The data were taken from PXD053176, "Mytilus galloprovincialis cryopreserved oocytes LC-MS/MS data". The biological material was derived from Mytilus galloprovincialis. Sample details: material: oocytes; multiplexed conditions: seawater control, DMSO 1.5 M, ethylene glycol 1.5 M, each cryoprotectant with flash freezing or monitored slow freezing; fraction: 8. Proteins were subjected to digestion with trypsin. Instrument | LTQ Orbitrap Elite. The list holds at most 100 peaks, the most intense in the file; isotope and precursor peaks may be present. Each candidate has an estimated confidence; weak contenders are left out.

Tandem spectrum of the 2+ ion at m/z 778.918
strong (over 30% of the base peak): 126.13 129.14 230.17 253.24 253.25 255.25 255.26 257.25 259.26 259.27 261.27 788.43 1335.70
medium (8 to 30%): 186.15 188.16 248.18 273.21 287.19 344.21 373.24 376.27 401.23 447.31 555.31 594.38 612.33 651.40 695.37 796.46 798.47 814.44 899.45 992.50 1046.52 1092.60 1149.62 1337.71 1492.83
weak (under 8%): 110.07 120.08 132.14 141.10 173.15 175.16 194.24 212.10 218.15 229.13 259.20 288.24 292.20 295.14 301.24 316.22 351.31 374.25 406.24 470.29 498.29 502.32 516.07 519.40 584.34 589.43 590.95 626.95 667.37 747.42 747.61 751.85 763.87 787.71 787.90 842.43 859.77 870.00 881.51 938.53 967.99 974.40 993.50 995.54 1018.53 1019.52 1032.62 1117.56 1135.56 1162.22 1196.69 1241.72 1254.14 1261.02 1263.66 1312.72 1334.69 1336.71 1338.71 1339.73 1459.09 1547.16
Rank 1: (+229.16)-GGGPGGM(+15.99)FGFAK(+229.16) [0.90]
Mods: a TMT 6/10/11-plex tag on the N-terminus, oxidation on M7 and a TMT 6/10/11-plex tag on K12 | Share of listed intensity explained: 30% | Backbone bonds with an ion: 11 of 11 | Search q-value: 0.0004 | Protein: AFG3 family protein (MGAL_10B040840, A0A8B6DJM9)
What each peak is:
120.08,immonium F
126.13,reporter ion
129.14,reporter ion
230.17,whole tag
259.20,a1
287.19,b1
316.22,a2
344.21,b2
373.24,a3
376.27,y1
401.23,b3
447.31,y2
470.29,a4
498.29,b4
555.31,b5
584.34,a6
594.38,y3
612.33,b6
651.40,y4
695.37,b7-CH4SO
798.47,y5
842.43,b8-CH4SO
881.51,y6-CH4SO
899.45,b9-CH4SO
938.53,y7-CH4SO
1046.52,b10-CH4SO
1117.56,b11-CH4SO
1149.62,y10-CH4SO